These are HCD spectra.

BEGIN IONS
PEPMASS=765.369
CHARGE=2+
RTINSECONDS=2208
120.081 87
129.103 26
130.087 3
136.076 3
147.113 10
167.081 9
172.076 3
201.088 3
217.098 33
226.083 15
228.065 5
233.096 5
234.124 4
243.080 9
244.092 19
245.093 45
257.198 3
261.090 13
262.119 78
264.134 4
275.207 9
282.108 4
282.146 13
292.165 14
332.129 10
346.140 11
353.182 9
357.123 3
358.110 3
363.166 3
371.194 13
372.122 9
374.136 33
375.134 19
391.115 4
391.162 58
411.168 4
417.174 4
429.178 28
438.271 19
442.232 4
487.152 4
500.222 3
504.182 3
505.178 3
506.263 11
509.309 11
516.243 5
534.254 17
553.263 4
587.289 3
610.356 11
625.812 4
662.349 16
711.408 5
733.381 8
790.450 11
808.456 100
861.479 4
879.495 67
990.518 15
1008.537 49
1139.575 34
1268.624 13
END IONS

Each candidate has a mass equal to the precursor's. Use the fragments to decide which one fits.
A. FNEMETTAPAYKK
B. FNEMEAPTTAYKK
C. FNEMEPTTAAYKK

B: FNEMEAPTTAYKK. Tally of matched b and y ions: 10 for A, 13 for B and 10 for C.

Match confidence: 99%
Fragment annotation:
y1	147.113
y2	275.207
y3	438.271
y4	509.309
y5	610.356
y6	711.408
y7	808.456
y8	879.495
y9	1008.537
y10	1139.575
y11	1268.624
b2	262.119
b3	391.162
y1-H2O	129.103
y1-NH3	130.087
y2-H2O	257.198
y7-H2O	790.450
y8-H2O	861.479
y9-H2O	990.518
y11-H2O++	625.812
b2-NH3	245.093
b3-NH3	374.136
b4-NH3	505.178
a2	234.124
a3	363.166
EA internal	201.088
NE-H2O internal	226.083
EM-CO internal	233.096
EM-H2O internal	243.080
NE internal	244.092
EM internal	261.090
YK internal	292.165
MEA internal	332.129
NEM-H2O internal	357.123
APTT internal	371.194
NEM internal	375.134
MEAP internal	429.178
PTTAY internal	534.254
PTTAYK internal	662.349
Imm-F	120.081
Imm-Y	136.076